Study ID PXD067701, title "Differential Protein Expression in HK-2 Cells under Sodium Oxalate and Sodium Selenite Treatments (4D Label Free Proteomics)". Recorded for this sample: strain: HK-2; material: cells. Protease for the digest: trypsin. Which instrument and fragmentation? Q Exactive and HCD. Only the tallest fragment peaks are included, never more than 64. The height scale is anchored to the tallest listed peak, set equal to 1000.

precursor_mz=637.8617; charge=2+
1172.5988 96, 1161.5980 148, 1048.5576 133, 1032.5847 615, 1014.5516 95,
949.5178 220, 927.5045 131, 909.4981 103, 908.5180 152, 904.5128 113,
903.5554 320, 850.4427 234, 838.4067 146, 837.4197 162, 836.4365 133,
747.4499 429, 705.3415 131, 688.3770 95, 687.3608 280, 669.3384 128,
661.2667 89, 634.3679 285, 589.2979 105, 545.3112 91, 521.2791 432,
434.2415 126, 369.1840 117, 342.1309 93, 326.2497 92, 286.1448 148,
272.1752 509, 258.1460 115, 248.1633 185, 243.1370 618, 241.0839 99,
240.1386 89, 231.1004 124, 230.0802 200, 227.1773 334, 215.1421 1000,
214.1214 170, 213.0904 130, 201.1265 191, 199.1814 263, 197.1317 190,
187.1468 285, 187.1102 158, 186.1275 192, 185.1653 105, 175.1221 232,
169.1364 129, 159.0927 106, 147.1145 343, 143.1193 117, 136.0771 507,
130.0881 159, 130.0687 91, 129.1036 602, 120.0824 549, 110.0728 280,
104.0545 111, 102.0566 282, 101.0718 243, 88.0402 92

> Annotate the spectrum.
y1 +K = 147.1145 | y2 +T = 248.1633 | y3 +W = 434.2415 | y4 +S = 521.2791 | y5 +L = 634.3679 | y6 +L = 747.4499 | y9 +EGV = 1032.5847 | b2 +LE = 243.1370 | y1-H2O = 129.1036 | y1-NH3 = 130.0881 | a2 = 215.1421 | internal EGV = 286.1448 | internal VLL = 326.2497 | immonium E = 102.0566 | immonium W = 159.0927

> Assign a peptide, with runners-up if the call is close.
LEEGVLLSWTK
Confidence: very strong
Lower-ranked matches: none in contention

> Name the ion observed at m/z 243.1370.
The peak at m/z 243.1370 is the ion b2, which here means the first 2 residues (LE), charge 1+.

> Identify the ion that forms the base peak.
The ion observed at m/z 215.1421 is a2. It represents the first 2 residues (LE), charge 1+, minus CO.